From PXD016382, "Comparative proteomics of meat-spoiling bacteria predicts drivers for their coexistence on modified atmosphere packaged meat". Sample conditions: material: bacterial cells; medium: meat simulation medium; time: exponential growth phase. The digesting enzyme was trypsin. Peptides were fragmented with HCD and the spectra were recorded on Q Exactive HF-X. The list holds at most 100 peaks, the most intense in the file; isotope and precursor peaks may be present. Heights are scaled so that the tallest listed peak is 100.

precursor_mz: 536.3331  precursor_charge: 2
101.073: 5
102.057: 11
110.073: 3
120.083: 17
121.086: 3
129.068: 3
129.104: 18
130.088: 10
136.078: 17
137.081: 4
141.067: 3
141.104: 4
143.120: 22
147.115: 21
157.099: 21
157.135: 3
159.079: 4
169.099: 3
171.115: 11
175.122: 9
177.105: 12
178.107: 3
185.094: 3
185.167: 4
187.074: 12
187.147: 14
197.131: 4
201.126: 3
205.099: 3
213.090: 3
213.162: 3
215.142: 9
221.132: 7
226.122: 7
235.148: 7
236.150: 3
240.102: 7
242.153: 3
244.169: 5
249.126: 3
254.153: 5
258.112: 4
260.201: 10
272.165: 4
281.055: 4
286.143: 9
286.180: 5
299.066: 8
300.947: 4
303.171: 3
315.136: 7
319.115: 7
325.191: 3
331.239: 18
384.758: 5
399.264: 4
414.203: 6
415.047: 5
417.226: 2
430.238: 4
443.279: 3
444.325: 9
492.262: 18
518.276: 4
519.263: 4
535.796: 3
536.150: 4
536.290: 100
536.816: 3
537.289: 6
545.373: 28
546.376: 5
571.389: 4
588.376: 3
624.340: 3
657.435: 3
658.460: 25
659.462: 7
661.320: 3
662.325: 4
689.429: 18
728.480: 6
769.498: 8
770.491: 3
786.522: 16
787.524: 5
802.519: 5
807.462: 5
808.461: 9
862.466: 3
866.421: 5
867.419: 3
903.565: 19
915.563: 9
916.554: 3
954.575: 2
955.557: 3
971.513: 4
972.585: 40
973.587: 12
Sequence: VGEQITIALK
Confidence: secure
Next best: none
Elemental formula: C48H86N12O15; Theoretical neutral mass: 1070.6336 Da; Cleavages seen: 9 of 9; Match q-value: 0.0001; Observed mass: 1070.652 Da; Residues whose order the peaks leave open: none
Ion assignments: 101.073 (immonium Q); 102.057 (immonium E); 129.104 (a2); 130.088 (y1-NH3); 147.115 (y1); 157.099 (b2); 260.201 (y2); 286.143 (b3); 286.180 (int TIA); 315.136 (int GEQ); 331.239 (y3); 384.758 (y7-H2O^2+); 399.264 (int ITIA); 414.203 (b4); 444.325 (y4); 545.373 (y5); 546.376 (y5 13C); 658.460 (y6); 659.462 (y6 13C); 769.498 (y7-NH3); 786.522 (y7); 787.524 (y7 13C); 915.563 (y8); 954.575 (y9-H2O); 955.557 (y9-NH3); 972.585 (y9); 973.587 (y9 13C)